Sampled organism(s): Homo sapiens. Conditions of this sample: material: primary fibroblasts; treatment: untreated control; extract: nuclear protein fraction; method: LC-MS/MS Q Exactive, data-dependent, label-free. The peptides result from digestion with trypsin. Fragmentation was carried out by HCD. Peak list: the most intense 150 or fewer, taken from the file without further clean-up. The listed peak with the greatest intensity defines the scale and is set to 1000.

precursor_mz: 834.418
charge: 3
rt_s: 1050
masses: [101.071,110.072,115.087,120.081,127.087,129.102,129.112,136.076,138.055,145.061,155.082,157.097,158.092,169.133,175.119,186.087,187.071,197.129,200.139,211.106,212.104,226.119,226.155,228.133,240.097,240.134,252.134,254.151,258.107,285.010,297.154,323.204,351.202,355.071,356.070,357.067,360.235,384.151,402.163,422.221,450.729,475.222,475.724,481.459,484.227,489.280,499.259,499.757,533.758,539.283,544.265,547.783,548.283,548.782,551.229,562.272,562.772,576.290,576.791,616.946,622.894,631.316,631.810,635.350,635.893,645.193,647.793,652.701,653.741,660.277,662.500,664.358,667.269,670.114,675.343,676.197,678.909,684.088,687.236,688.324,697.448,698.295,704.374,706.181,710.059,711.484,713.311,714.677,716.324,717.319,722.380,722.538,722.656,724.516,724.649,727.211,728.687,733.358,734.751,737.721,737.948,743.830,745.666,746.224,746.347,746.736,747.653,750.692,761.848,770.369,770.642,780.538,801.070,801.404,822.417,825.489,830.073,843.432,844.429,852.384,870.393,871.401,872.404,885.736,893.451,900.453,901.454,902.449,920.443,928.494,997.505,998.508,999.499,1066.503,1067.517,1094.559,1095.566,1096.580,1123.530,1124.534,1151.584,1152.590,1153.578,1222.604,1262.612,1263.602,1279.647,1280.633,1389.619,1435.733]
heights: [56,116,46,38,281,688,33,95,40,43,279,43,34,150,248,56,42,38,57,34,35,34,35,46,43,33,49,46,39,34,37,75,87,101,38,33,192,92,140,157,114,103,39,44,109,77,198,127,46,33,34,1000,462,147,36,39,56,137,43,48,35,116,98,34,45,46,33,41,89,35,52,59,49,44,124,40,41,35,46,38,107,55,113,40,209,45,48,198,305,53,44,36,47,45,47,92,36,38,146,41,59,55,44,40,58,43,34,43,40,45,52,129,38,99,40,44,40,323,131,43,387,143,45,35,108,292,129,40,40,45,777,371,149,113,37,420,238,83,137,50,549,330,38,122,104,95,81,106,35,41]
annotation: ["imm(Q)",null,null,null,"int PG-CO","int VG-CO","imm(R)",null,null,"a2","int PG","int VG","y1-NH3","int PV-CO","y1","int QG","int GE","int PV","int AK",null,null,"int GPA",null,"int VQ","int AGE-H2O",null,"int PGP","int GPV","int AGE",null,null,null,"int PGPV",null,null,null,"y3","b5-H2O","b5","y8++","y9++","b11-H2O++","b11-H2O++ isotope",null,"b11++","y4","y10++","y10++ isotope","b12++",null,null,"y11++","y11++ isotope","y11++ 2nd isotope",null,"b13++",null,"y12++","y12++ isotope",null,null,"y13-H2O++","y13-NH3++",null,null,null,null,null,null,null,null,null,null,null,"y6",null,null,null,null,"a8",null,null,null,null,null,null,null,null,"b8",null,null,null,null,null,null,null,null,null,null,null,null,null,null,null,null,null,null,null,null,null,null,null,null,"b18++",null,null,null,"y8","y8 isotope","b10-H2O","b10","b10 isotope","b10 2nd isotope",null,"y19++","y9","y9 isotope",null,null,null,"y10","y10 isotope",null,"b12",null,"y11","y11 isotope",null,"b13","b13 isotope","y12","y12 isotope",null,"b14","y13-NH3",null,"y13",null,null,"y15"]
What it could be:
1. GDTGAKGEPGPVGVQGPPGPAGEEGKR - almost certain, 99%
Formula: C105H169N33O38 | Calculated monoisotopic mass: 2500.2306 Da | Share of listed intensity explained: 71% | Backbone bonds with an ion: 16 of 26